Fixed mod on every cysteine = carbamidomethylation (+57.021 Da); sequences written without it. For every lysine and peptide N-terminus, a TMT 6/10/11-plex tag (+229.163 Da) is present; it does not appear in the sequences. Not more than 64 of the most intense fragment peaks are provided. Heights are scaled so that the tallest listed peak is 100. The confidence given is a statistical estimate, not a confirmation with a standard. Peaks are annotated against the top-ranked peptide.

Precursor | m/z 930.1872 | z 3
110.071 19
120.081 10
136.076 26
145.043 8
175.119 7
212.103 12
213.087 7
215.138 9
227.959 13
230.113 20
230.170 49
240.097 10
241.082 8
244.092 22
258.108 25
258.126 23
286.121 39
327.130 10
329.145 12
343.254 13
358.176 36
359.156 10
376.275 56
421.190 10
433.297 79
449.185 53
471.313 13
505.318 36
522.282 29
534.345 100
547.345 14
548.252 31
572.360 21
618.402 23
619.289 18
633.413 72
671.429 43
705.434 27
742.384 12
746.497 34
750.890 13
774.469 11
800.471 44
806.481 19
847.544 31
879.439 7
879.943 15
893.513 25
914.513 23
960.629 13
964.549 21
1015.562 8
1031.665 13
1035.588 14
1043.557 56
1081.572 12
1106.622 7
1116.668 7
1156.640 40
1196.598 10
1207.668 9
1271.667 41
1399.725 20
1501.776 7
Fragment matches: {"534.35": "y3", "433.30": "y2", "633.41": "y4", "1043.56": "b7", "376.28": "y1", "230.17": "whole tag", "800.47": "b5", "671.43": "b4", "1271.67": "b9", "1156.64": "b8", "746.50": "y5", "847.54": "y6", "258.11": "int(QE)", "914.51": "b6", "244.09": "int(EN)", "572.36": "b3", "230.11": "int(QT)", "1399.73": "b10", "343.25": "b1", "471.31": "b2", "1031.67": "y8", "960.63": "y7", "212.10": "int(QT-18)", "329.15": "int(QEA)", "240.10": "int(QE-18)", "359.16": "int(TQE)", "215.14": "int(LT)", "1015.56": "a7"}
Top candidate: IQTVENELDQTQEALTLVTGK (0.99)
Explained intensity: 58% | Backbone bonds with an ion: 18 of 20 | Precursor neutral mass: 2787.540 Da | Order taken from the database: T11-E13

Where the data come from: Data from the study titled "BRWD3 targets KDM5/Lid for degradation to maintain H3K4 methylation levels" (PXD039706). The sample derives from Drosophila melanogaster. The sample: material: embryos; time: 18-24 h after egg laying; extract: anti-HA immunoprecipitation; mixed conditions: BRWD3-HA IP and Oregon-R control IP, 3 replicates each. Proteins were digested with trypsin. Acquisition details: instrument Orbitrap Fusion, fragmentation HCD.